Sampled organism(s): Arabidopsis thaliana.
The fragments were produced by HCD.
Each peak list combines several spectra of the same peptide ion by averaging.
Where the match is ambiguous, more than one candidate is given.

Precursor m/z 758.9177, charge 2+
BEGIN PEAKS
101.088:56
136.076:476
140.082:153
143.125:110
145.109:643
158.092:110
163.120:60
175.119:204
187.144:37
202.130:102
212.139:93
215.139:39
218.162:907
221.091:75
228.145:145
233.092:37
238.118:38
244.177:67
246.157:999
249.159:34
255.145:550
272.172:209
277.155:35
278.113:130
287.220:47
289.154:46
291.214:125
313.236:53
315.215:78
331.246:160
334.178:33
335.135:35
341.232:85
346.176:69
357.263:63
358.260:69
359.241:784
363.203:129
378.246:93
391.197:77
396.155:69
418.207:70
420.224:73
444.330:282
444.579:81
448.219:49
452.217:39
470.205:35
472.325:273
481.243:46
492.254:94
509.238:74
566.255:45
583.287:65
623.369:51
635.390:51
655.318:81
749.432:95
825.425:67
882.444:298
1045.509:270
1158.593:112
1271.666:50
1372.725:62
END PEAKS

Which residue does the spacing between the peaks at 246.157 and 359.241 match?
With a residue mass of 113.084, leucine or isoleucine (L/I) matches the gap of 113.084.

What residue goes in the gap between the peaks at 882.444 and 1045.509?
Observed 163.065, residue mass 163.063, matched to tyrosine (Y).

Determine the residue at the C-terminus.
R = arginine.

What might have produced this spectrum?
(itraq4)-TLLYGGIYGYPR
Conf.: confident
Also possible: none close

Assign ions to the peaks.
246.157: b1, 218.162: a1, 359.241: b2, 145.109: whole tag, 255.145: y2-NH3, 136.076: imm. Y, 882.444: y8, 444.330: a3, 472.325: b3, 1045.509: y9, 272.172: y2, 175.119: y1, 331.246: a2, 278.113: internal-YGG, 1158.593: y10, 158.092: y1-NH3, 749.432: b6, 492.254: y4, 341.232: b2-H2O, 655.318: y5, 391.197: internal-LYGG, 221.091: internal-YG, 418.207: y3-NH3, 825.425: y7, 635.390: b4, 1271.666: y11, 277.155: internal-LY, 249.159: internal-LY-CO, 334.178: internal-LYG